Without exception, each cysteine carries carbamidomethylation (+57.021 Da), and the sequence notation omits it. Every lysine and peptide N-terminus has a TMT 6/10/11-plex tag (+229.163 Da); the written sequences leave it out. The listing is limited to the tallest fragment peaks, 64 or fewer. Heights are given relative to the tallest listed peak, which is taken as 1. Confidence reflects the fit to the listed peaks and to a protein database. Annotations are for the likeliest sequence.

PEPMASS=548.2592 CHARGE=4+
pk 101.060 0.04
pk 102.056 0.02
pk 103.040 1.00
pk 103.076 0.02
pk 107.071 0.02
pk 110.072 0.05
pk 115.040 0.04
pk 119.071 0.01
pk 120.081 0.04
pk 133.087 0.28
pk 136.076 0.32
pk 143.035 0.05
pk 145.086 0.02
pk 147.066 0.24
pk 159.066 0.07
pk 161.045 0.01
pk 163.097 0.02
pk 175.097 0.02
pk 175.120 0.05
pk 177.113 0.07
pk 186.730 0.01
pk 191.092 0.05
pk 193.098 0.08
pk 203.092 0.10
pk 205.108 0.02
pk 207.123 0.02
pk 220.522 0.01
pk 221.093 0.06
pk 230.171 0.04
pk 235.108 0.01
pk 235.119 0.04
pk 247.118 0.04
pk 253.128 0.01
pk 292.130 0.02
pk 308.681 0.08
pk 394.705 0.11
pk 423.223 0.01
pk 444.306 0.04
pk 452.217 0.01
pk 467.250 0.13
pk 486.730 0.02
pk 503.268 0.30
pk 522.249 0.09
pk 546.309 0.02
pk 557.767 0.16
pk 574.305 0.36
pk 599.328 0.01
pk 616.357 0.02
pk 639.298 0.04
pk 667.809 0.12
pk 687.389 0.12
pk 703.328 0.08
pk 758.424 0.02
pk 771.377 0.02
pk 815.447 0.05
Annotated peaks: 175.120 [y1 +R]; 444.306 [y3 +RL]; 616.357 [y5 +GD]; 308.681 [y5^2]; 394.705 [y7^2 +GD]; 452.217 [y8^2 +D]; 503.268 [b3 +SAD]; 574.305 [b4 +A]; 687.389 [b5 +L]; 758.424 [b6 +A]; 815.447 [b7 +G]; 599.328 [y5-NH3]; 771.377 [y7-NH3]; 486.730 [y9-H3PO4^2]; 522.249 [y10-H3PO4^2]; 557.767 [y11-H3PO4^2]; 639.298 [y12-H3PO4^2]; 667.809 [y13-H3PO4^2]; 703.328 [y14-H3PO4^2]; 546.309 [a4]; 193.098 [internal GY-CO]; 221.093 [internal GY]; 235.108 [internal YA]; 292.130 [internal AGY]; 136.076 [imm Y]; 230.171 [whole tag]
Match: SADALAGYAAS(+79.97)DGDGDRLR
Chance of being right: 0.99
Modifications: phosphorylation on S11; Formula: C84[13C]4H142N26[15N]O36P; Theoretical neutral mass: 2188.9953 Da; Mass error: +5.7 ppm; Taxon: Mus musculus; Neutral mass: 2189.008 Da

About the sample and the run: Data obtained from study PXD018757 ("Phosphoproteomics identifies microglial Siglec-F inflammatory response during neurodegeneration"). The sample originates from Mus musculus. Recorded for this sample: method: TMT labelled, phosphopeptide enrichment, LC-MS/MS. The protein sample was treated with trypsin for digestion. Fragmentation method: HCD.